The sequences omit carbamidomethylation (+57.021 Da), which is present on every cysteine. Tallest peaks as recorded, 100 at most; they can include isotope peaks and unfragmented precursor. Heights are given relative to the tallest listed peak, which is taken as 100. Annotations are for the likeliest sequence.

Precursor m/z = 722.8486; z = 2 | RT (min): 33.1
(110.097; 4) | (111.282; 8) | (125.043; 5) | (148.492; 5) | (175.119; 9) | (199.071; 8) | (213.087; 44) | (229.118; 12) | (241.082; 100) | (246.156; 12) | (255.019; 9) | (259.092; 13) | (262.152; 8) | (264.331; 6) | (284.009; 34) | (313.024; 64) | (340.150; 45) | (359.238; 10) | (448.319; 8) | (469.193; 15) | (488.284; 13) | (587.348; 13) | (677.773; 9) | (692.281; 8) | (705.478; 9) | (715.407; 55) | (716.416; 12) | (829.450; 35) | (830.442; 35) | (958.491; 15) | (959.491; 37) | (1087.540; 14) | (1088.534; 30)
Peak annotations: y1 175.119; y2 246.156; y3 359.238; y4 488.284; y5 587.348; y7 715.407; y8 829.450; y9 958.491; y10 1087.540; b2 259.092; b2-H2O 241.082; b3-H2O 340.150; b4-H2O 469.193; internal-EV 229.118; y7 M+1 716.416
Best match: (ac)-SEVEENGAVEIAR
Posterior probability: 0.99
Close rivals: -
Modified residues: acetylation on the N-terminus
Formula: C59H97N17O25
Calculated monoisotopic mass: 1443.6842 Da
Mass error: -1.0 ppm
Bond coverage: 10 of 12
Precursor neutral mass: 1443.683 Da

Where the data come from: Origin (species): Homo sapiens. Enzyme used for proteolysis: trypsin. Fragmentation technique: HCD.